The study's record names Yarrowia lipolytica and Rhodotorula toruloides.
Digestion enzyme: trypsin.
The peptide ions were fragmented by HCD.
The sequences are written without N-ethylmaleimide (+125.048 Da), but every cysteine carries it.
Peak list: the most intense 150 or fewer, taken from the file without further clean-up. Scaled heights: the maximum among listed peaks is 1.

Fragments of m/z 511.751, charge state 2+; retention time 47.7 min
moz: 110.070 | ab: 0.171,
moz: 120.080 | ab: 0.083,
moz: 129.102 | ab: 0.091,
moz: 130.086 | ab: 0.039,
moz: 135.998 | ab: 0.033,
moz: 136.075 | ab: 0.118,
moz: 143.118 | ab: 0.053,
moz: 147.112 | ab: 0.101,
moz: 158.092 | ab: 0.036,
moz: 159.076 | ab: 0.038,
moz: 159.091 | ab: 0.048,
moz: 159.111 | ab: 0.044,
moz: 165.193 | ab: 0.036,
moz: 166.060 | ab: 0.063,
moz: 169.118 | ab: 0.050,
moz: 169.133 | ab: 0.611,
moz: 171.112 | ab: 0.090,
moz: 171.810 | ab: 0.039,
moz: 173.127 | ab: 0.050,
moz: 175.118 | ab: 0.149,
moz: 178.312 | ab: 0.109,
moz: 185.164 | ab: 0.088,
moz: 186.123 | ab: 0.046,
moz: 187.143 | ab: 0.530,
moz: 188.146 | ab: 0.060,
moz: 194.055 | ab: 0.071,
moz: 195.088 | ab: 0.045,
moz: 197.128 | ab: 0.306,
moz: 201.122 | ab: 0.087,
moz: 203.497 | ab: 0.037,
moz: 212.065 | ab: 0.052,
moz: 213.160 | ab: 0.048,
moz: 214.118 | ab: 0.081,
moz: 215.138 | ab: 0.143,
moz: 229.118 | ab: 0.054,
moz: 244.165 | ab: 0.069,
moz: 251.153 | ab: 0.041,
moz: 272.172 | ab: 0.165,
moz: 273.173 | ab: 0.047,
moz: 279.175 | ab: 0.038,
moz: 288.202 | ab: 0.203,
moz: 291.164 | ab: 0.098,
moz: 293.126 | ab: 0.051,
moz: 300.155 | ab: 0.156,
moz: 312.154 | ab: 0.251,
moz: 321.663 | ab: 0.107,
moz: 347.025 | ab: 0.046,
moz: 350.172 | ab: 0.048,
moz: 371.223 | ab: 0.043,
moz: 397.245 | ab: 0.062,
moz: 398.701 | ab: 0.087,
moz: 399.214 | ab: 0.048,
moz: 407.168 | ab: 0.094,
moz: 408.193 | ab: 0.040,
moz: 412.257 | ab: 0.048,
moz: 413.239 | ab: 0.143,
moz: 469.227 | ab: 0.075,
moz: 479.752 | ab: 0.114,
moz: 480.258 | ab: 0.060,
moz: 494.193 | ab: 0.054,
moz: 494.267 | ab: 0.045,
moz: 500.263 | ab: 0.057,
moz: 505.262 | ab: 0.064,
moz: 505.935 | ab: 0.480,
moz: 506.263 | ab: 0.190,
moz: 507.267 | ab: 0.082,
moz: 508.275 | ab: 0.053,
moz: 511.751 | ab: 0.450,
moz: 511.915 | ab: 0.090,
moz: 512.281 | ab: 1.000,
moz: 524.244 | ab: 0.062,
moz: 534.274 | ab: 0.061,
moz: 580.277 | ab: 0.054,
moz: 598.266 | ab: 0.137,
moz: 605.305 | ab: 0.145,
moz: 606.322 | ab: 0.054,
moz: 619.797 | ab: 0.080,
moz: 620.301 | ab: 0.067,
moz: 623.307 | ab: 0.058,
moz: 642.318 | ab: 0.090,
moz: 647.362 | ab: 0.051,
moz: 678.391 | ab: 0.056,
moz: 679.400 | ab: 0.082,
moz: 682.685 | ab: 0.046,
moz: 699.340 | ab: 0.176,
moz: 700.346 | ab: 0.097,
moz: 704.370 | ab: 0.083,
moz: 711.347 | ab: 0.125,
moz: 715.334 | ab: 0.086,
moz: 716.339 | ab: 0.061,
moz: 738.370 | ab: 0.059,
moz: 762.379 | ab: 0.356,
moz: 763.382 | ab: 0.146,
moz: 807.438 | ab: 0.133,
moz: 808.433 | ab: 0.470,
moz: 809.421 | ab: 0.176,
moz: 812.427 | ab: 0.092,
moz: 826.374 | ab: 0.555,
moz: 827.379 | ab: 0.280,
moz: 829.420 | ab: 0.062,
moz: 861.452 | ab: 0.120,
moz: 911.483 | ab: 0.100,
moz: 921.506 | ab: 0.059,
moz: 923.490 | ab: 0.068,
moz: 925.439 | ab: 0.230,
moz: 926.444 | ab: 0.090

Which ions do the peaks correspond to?
175.12 y1 | 598.27 y4 | 711.35 y5 | 826.37 y6 | 925.44 y7 | 197.13 b2 | 312.15 b3 | 158.09 y1-NH3 | 762.38 y6-CH4SO | 169.13 a2 | 479.75 precursor-CH4SO++ | 511.75 precursor++ | 120.08 immonium F | 480.26 precursor-CH4SO++ iso1 | 763.38 y6-CH4SO iso1 | 827.38 y6 iso1 | 926.44 y7 iso1

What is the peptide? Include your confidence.
- PVDIEFM[+15.9949]R	0.99

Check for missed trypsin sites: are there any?
Missed cleavages: none.